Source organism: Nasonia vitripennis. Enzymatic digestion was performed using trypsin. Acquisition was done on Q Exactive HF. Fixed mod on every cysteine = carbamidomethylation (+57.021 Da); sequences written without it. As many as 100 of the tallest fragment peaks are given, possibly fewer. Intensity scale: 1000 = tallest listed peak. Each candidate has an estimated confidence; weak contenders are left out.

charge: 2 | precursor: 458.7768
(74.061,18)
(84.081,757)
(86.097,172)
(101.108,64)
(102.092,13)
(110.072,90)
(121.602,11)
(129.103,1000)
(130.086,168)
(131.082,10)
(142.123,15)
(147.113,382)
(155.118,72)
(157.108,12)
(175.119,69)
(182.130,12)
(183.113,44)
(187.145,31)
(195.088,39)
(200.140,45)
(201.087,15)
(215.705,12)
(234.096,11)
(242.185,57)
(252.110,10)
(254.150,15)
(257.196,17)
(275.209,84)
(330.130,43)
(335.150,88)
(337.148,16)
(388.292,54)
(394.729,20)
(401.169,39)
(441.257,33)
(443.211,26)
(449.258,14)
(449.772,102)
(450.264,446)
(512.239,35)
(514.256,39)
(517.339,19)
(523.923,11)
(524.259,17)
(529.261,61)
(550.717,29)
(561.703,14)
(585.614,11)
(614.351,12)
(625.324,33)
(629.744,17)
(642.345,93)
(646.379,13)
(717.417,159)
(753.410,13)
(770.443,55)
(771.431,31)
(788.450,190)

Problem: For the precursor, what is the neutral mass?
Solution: 915.539 Da, from (m/z − 1.00728) × 2.

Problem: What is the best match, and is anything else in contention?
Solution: KAAEELKK (0.99)

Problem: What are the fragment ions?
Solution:
immonium K-NH3 84.081
immonium L/I 86.097
a_1 101.108
y_1-H2O 129.103
y_1-NH3 130.086
y_1 147.113
b_2-H2O 182.130
b_2-NH3 183.113
b_2 200.140
AE internal 201.087
LK internal 242.185
b_3-NH3 254.150
y_2-H2O 257.196
y_2 275.209
AEE internal 330.130
y_3 388.292
y_7++ 394.729
AAEE internal 401.169
AEEL internal 443.211
precursor-H2O++ 449.772
precursor-NH3++ 450.264
b_5-NH3 512.239
y_4 517.339
b_5 529.261
a_6 614.351
b_6-NH3 625.324
b_6 642.345
y_5 646.379
y_6 717.417
b_7-NH3 753.410
b_7 770.443
y_7-NH3 771.431
y_7 788.450

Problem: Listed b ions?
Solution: b2, b5, b6 and b7.